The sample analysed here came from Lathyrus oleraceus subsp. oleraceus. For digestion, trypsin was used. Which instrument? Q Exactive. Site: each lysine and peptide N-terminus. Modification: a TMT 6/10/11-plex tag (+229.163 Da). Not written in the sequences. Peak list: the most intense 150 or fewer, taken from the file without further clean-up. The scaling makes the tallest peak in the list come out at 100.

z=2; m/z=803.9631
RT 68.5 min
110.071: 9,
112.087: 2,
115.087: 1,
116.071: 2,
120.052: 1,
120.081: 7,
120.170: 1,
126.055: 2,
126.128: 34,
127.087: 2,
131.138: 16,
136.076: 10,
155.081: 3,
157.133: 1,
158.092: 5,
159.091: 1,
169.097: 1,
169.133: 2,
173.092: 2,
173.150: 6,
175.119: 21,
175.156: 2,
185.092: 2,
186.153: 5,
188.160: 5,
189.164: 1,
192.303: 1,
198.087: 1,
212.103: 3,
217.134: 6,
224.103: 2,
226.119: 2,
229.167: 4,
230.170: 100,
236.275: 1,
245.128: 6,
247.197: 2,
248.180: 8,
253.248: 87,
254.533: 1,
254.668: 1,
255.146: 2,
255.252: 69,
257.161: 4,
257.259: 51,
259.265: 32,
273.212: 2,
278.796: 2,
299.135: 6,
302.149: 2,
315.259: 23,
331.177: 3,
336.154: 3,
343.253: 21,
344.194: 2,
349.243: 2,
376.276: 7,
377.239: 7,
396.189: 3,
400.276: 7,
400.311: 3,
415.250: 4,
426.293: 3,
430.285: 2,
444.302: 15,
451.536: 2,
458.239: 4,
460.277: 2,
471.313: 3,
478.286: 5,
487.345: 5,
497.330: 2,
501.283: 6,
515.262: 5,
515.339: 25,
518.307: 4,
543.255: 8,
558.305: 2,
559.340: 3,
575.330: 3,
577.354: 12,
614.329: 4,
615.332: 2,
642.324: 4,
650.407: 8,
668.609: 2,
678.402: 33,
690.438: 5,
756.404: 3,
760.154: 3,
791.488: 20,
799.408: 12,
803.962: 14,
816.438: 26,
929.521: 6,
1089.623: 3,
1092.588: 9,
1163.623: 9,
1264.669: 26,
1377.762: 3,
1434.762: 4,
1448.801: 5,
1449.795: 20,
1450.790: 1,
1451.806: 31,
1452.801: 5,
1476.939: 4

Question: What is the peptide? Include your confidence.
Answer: ITAYLPSGGPFVR - almost certain

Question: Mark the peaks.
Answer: 175.119 = y1; 518.307 = y4; 575.330 = y5; 816.438 = y8; 929.521 = y9; 1092.588 = y10; 1163.623 = y11; 1264.669 = y12; 343.253 = b1; 444.302 = b2; 515.339 = b3; 678.402 = b4; 791.488 = b5; 1089.623 = b9; 158.092 = y1-NH3; 257.161 = y2-NH3; 501.283 = y4-NH3; 558.305 = y5-NH3; 799.408 = y8-NH3; 426.293 = b2-H2O; 497.330 = b3-H2O; 315.259 = a1; 487.345 = a3; 650.407 = a4; 803.962 = p 2+; 212.103 = int(GGP); 299.135 = int(PSGG); 302.149 = int(GPF); 336.154 = int(TAY); 344.194 = int(PFV); 396.189 = int(PSGGP); 543.255 = int(PSGGPF); 112.087 = immonium R-NH3; 120.081 = immonium F; 136.076 = immonium Y; 230.170 = intact tag; 126.128 = reporter ion; 131.138 = reporter ion